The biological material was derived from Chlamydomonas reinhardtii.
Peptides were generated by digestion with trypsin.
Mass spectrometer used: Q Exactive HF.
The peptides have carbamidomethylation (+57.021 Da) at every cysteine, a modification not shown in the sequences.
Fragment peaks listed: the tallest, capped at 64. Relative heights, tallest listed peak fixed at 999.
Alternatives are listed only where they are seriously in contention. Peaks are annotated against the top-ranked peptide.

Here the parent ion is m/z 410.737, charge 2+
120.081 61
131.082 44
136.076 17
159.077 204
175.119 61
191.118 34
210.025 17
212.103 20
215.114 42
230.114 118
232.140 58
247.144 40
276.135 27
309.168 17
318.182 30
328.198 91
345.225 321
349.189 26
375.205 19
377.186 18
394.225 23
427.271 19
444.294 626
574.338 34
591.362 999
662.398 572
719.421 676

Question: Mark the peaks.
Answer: 175.12 = y1 +R, 232.14 = y2 +G, 345.23 = y3 +L, 444.29 = y4 +V, 591.36 = y5 +F, 662.40 = y6 +A, 719.42 = y7 +G, 159.08 = b2 +TG, 230.11 = b3 +A, 377.19 = b4 +F, 215.11 = y2-NH3, 328.20 = y3-NH3, 427.27 = y4-NH3, 574.34 = y5-NH3, 212.10 = b3-H2O, 131.08 = a2, 349.19 = a4, 247.14 = int. FV, 276.14 = int. GAF, 318.18 = int. AFV, 375.21 = int. GAFV, 120.08 = imm. F

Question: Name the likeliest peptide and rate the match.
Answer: TGAFVLGR, secure